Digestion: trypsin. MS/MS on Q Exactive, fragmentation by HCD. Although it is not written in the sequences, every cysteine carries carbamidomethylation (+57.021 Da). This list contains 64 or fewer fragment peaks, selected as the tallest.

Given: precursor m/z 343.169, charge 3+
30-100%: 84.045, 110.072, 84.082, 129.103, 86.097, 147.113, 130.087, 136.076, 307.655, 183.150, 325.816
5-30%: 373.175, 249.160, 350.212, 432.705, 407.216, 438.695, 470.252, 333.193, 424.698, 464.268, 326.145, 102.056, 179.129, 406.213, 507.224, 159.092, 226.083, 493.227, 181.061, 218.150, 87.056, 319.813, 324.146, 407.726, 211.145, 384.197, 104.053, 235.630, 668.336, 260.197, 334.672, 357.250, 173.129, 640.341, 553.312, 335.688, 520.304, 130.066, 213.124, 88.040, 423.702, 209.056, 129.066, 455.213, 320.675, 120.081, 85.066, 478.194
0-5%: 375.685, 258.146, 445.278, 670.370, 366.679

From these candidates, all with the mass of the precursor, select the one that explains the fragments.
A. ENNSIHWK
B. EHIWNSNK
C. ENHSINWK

A, i.e. ENNSIHWK. Count the b and y ions that match: 6 for A, 1 for B and 2 for C.

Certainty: probable, 90%
Annotated peaks: E-H2O immonium = 84.045; K-NH3 immonium = 84.082; L/I immonium = 86.097; N immonium = 87.056; a(1) = 102.056; H immonium = 110.072; y(1)-H2O = 129.103; y(1)-NH3 = 130.087; y(1) = 147.113; W immonium = 159.092; b(2)-H2O = 226.083; y(3)++ = 235.630; y(2) = 333.193; y(5)++ = 335.688; y(6)-NH3++ = 384.197; y(3) = 470.252; y(5) = 670.370